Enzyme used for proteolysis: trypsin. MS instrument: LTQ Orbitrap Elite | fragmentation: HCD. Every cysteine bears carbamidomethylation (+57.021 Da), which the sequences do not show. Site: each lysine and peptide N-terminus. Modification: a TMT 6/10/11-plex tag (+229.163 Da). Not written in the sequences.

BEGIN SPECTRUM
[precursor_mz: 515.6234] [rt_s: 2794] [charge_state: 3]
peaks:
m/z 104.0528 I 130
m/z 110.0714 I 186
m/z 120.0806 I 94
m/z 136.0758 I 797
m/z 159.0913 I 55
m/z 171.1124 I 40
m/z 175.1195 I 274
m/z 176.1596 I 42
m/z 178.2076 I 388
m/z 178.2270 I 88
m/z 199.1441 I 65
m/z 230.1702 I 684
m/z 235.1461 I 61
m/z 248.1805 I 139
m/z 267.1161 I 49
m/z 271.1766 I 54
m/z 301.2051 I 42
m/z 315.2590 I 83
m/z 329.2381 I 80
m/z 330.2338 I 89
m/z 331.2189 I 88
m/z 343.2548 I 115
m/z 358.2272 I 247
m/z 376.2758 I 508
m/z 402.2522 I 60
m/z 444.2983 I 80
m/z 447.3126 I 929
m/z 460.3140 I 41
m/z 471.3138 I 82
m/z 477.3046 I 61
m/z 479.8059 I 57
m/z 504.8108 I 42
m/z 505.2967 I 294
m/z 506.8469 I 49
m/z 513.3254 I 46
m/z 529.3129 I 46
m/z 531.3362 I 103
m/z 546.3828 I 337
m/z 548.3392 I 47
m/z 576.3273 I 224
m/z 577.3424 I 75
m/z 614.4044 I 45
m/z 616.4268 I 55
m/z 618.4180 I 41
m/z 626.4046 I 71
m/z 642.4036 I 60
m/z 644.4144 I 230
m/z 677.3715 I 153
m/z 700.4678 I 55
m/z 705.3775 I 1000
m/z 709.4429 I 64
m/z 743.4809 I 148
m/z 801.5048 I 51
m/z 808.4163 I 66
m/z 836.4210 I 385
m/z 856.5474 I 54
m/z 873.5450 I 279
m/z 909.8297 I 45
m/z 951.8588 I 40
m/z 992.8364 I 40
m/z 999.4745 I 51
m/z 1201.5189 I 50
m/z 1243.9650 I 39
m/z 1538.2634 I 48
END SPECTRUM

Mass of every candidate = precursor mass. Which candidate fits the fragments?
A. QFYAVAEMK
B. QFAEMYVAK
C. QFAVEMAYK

B, namely QFAEMYVAK. b and y ion matches: 3 for A, 10 for B and 4 for C.

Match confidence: firm, 99%
Fragment assignments:
376.2758 → y1
447.3126 → y2
546.3828 → y3
709.4429 → y4
358.2272 → b1
505.2967 → b2
576.3273 → b3
705.3775 → b4
836.4210 → b5
999.4745 → b6
330.2338 → a1
477.3046 → a2
548.3392 → a3
808.4163 → a5
171.1124 → internal-VA
104.0528 → imm(M)
120.0806 → imm(F)
136.0758 → imm(Y)
230.1702 → cleaved tag